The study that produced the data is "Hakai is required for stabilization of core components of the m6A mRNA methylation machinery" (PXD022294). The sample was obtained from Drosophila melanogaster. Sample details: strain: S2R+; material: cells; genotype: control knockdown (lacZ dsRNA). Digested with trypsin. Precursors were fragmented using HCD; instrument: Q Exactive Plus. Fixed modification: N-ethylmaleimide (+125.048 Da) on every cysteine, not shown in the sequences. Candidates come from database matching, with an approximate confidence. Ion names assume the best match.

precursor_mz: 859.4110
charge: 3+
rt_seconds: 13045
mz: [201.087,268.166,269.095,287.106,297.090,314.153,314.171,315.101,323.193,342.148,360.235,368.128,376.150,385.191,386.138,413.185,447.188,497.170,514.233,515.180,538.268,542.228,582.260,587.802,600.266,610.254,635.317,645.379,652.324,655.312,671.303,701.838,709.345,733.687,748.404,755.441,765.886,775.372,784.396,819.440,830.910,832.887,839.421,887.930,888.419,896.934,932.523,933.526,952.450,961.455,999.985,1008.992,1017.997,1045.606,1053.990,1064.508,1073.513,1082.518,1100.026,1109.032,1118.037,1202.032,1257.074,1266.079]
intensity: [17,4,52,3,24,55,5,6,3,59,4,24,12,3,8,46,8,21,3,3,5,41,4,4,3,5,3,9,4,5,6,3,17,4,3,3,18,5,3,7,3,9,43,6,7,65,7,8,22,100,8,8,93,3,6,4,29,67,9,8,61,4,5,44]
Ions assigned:
y3: 360.24
y5: 645.38
y5++: 323.19
y8++: 538.27
y9++: 587.80
y10++: 652.32
y11++: 709.35
y12++: 765.89
y13++: 839.42
y14++: 896.93
y15++: 961.46
y16++: 1018.00
y17++: 1082.52
y18++: 1118.04
b2: 342.15
b3: 413.19
b4: 542.23
b5: 655.31
y13-NH3++: 830.91
y14-H2O++: 887.93
y14-NH3++: 888.42
y15-H2O++: 952.45
y16-H2O++: 1008.99
y17-H2O++: 1073.51
y18-H2O++: 1109.03
a2: 314.15
a3: 385.19
a4: 514.23
int. AE: 201.09
int. LAE: 314.17
Plausible peptides:
- CLAELEDFINEVWEDREGRK (firm)
Modified residues: only the fixed ones; Elemental formula: C112H170N30O38S; Monoisotopic mass: 2575.2013 Da; Matched intensity: 72%; Bond coverage: 13 of 19; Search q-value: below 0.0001; From protein: Eukaryotic translation initiation factor 3 subunit C (eIF3c, A1ZAX1); Species: Drosophila melanogaster; Neutral mass: 2575.211 Da